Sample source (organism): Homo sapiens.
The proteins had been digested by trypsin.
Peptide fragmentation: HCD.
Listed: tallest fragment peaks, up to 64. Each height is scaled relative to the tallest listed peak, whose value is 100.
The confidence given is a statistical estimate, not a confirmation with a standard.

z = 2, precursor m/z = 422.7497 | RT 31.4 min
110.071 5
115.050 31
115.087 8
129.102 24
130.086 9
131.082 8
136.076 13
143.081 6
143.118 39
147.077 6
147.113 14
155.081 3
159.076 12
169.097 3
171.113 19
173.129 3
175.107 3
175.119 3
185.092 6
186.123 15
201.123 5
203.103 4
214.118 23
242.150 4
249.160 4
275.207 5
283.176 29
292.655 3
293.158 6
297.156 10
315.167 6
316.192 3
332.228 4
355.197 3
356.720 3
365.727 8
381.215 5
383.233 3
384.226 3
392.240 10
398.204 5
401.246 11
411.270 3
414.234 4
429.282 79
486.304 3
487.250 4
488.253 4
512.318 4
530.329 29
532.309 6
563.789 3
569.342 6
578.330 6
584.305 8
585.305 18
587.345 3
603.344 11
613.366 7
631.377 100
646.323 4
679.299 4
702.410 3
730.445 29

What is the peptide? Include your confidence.
(+43.01)-AVTTPGKK
Assignment confidence: 0.99

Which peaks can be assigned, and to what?
115.050 = b1 | 129.102 = y1-18 | 130.086 = y1-17 | 147.113 = y1 | 155.081 = internal-PG | 173.129 = internal-VT-28 | 175.107 = internal-TT-28 | 185.092 = internal-TT-18 | 186.123 = a2 | 201.123 = internal-VT | 203.103 = internal-TT | 214.118 = b2 | 275.207 = y2 | 283.176 = internal-PGK | 297.156 = b3-18 | 315.167 = b3 | 316.192 = y6^2 | 332.228 = y3 | 356.720 = y7-18^2 | 365.727 = y7^2 | 384.226 = internal-TPGK | 398.204 = b4-18 | 411.270 = y4-18 | 414.234 = precursor-17^2 | 429.282 = y4 | 512.318 = y5-18 | 530.329 = y5 | 613.366 = y6-18 | 631.377 = y6 | 730.445 = y7

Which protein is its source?
Nucleolin (NCL, P19338), residues 103 to 110.

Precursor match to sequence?
Using the theoretical m/z of 422.7480, one obtains an error of +4.1 ppm.

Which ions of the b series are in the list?
b1, b2 and b3.

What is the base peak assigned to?
m/z 631.377 = y6; the last 6 residues (TTPGKK), charge 1+.